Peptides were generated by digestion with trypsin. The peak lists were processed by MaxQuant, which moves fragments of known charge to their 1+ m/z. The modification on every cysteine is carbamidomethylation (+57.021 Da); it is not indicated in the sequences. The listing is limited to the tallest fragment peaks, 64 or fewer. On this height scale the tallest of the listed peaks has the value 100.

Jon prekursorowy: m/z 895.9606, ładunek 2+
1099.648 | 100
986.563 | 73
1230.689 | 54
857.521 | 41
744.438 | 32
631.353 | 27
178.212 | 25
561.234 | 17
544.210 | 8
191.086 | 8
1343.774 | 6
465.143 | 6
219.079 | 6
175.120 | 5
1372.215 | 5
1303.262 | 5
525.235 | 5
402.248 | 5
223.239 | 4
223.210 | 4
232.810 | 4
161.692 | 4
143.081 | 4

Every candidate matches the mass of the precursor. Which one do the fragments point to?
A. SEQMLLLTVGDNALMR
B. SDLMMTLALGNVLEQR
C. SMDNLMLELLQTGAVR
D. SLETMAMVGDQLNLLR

C.

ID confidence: 99%
Interpreted peaks: {"175.12": "y1+", "191.09": "a2+", "219.08": "b2+", "402.25": "y4+", "544.21": "b5-NH3+", "561.23": "b5+", "631.35": "y6+", "744.44": "y7+", "857.52": "y8+", "986.56": "y9+", "1099.65": "y10+", "1230.69": "y11+", "1343.77": "y12+"}